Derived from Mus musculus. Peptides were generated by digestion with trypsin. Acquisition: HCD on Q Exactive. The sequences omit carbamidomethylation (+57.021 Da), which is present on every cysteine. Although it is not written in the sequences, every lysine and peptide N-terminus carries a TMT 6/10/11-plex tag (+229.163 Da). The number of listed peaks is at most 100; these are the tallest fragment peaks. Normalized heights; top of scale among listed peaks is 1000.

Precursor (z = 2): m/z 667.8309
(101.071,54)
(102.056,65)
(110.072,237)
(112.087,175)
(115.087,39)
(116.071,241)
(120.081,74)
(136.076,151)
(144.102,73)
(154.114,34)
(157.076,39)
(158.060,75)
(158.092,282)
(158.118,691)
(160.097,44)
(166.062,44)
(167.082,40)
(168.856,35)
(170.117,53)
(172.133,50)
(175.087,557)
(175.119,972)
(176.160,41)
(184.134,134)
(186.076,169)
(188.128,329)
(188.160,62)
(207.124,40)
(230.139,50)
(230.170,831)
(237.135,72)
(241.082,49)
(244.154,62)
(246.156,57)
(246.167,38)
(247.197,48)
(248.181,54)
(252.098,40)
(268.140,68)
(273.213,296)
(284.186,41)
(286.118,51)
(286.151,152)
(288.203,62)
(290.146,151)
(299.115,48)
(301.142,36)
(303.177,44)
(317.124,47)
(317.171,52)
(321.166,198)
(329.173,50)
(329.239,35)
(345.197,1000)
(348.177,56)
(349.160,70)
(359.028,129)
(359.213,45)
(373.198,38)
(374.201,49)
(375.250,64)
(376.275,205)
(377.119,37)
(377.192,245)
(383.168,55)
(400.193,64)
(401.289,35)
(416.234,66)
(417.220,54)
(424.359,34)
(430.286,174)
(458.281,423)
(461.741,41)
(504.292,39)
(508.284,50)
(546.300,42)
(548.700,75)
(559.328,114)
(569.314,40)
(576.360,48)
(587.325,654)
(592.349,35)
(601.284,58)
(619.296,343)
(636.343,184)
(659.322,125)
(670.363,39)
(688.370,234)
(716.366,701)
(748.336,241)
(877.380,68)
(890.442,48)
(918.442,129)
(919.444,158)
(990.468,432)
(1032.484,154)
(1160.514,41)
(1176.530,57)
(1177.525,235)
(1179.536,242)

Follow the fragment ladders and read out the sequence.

For precursor m/z 667.8309 and charge 2+: neutral mass 1333.647 Da.

y ladder as read from the C-terminus, with water plus a proton (19.018) as the base:
y1 175.119: +156.101 = R
y2 303.177: +128.058 = Q
y3 417.220: +114.043 = N
y(n) 619.296: +202.076 = a mass that would fit A + M, or D + S, or T + T
y(n) 748.336: +129.040 = E
y(n) 877.380: +129.044 = E
y(n) 990.468: +113.088 = L/I
Final y -> MH+: 344.19 = D with the terminal +229.16

b ions read from the N-terminal end; the starting point is a proton (1.007):
b1 345.197: +344.190 = D with the terminal +229.16
b2 458.281: +113.084 = L/I
b3 587.325: +129.044 = E
b4 716.366: +129.041 = E
b(n) 918.442: +202.076 = a mass that would fit A + M, or D + S, or T + T
b(n) 1032.484: +114.042 = N
The gap from the last b ion to the whole peptide (MH+, less water) is 284.16, which corresponds to a mass that would fit Q + R

These steps get as far as DLEE(202.076 Da)NQR, leaving the gaps open. Any L could be I.

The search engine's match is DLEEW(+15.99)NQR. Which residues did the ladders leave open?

The gap of 202.076 is W(+15.99), calculated 202.074.
Peptide mass: 1333.647 Da (calculated).

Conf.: 90%
Assigned peaks: imm Q (101.07), imm E (102.06), imm R-NH3 (112.09), y(1)-NH3+ (158.09), y(1)+ (175.12), whole tag (230.17), y(2)-NH3+ (286.15), y(2)+ (303.18), int. W(+15.99)N (317.12), b(1)+ (345.20), y(3)-NH3+ (400.19), y(3)+ (417.22), a(2)+ (430.29), b(2)+ (458.28), a(3)+ (559.33), b(3)-H2O+ (569.31), b(3)+ (587.33), y(4)-H2O+ (601.28), y(4)+ (619.30), precursor-NH3++ (659.32), a(4)+ (688.37), b(4)+ (716.37), y(5)+ (748.34), y(6)+ (877.38), a(5)+ (890.44), b(5)+ (918.44), y(7)+ (990.47), b(6)+ (1032.48)